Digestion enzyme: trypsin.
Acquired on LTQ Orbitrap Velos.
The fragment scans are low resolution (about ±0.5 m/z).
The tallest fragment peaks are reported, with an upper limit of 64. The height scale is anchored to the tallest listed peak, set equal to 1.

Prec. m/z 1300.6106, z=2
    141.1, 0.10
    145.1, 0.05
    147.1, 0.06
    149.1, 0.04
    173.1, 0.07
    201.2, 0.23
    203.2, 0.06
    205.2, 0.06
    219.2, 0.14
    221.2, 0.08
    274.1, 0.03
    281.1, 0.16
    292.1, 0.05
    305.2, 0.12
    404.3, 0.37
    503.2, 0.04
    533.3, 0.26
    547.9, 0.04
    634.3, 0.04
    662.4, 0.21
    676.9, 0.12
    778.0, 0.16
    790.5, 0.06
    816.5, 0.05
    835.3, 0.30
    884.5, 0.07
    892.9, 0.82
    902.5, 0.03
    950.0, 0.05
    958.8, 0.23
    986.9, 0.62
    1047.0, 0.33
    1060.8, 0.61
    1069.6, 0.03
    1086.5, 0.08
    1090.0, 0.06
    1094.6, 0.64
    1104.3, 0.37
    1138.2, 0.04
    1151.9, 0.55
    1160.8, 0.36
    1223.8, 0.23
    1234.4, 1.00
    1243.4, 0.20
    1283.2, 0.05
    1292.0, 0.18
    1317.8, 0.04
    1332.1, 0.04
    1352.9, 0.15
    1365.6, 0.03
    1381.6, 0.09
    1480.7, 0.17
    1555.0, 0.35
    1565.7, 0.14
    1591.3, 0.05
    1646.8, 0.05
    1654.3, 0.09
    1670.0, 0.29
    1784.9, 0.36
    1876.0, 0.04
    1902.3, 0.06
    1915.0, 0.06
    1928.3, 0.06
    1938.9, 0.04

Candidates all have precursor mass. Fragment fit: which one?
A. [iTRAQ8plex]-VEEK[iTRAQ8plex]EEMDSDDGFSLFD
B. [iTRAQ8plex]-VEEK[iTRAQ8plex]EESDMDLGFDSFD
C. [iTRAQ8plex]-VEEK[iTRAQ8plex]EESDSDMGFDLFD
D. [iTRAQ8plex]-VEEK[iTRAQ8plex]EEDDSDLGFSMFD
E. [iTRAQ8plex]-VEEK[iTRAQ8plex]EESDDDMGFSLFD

[iTRAQ8plex]-VEEK[iTRAQ8plex]EESDDDMGFSLFD, option E.

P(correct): 99%
Marked peaks: 281.1 [y2]; 404.3 [b1]; 533.3 [b2]; 634.3 [a3]; 662.4 [b3]; 778.0 [b8(2+)]; 816.5 [y7]; 835.3 [b9(2+)]; 892.9 [b10(2+)]; 958.8 [b11(2+)]; 986.9 [b12(2+)]; 1060.8 [b13(2+)]; 1090.0 [y16-H2O(2+)]; 1094.6 [b4]; 1104.3 [b14(2+)]; 1160.8 [b15(2+)]; 1223.8 [b5]; 1234.4 [b16(2+)]; 1292.0 [parent-H2O(2+)]; 1352.9 [b6]; 1555.0 [b8]; 1670.0 [b9]; 1784.9 [b10]; 1938.9 [y14]